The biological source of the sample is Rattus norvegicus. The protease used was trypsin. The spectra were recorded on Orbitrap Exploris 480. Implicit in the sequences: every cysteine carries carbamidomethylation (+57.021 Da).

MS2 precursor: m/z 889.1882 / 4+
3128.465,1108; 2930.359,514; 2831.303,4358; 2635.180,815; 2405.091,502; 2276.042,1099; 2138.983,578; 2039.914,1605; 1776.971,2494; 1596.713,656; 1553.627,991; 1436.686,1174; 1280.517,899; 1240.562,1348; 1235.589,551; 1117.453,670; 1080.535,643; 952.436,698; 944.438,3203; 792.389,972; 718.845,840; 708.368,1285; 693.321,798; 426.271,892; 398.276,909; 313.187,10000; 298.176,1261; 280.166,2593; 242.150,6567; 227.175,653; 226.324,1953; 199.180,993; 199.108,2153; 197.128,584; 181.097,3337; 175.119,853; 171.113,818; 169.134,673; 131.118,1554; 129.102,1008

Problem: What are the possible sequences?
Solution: IQALPTVPVTEEHVGSGLECPVCKEDYALGER
Match probability: 0.99
Alternatives: n/a

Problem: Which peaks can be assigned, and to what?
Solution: internal-VP-CO = 169.134; internal-GL = 171.113; y1 = 175.119; y3++ = 181.097; internal-VP = 197.128; internal-PT = 199.108; b2 = 242.150; internal-PTV-H2O = 280.166; internal-PTV = 298.176; b3 = 313.187; a4 = 398.276; b4 = 426.271; internal-PVTEEH = 693.321; y6 = 708.368; y12++ = 718.845; y25+++ = 944.438; y8 = 952.436; y9 = 1080.535; y10 = 1240.562; y12 = 1436.686; y13 = 1596.713; y18 = 2039.914; y19 = 2138.983; y20 = 2276.042; y21 = 2405.091; y23 = 2635.180; y25 = 2831.303; y26 = 2930.359; y28 = 3128.465

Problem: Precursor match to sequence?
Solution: Compared with the calculated m/z (889.1880), the error amounts to +0.2 ppm.

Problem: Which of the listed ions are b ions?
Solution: b2, b3 and b4.